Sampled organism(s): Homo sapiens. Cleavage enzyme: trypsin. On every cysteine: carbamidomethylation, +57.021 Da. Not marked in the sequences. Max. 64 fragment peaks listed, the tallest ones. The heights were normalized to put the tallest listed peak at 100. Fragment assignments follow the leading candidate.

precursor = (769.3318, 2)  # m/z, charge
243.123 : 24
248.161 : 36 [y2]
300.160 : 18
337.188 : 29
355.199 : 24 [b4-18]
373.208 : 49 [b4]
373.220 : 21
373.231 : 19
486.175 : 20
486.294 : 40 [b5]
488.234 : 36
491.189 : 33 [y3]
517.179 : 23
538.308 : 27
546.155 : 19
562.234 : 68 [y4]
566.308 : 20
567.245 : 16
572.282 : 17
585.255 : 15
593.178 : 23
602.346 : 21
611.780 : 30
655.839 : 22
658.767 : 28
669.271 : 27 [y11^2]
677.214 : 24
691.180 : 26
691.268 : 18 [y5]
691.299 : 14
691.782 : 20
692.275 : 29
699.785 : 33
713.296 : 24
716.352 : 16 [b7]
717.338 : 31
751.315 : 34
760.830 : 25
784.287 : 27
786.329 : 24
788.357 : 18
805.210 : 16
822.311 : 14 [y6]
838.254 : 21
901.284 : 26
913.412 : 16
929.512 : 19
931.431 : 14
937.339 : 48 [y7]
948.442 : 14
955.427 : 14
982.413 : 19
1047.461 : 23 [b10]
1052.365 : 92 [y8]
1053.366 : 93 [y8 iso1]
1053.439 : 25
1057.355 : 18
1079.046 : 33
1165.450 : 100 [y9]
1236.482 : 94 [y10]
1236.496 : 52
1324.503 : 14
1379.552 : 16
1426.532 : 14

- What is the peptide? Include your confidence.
  ISTAIDDMEAY(ph)TK, probability 0.99

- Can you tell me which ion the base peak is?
  The peak at m/z 1165.450 comes from y9, that is, the last 9 residues (IDDMEAYTK), charge 1+.

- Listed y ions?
  y2, y3, y4, y5, y6, y7, y8, y9, y10 and y11.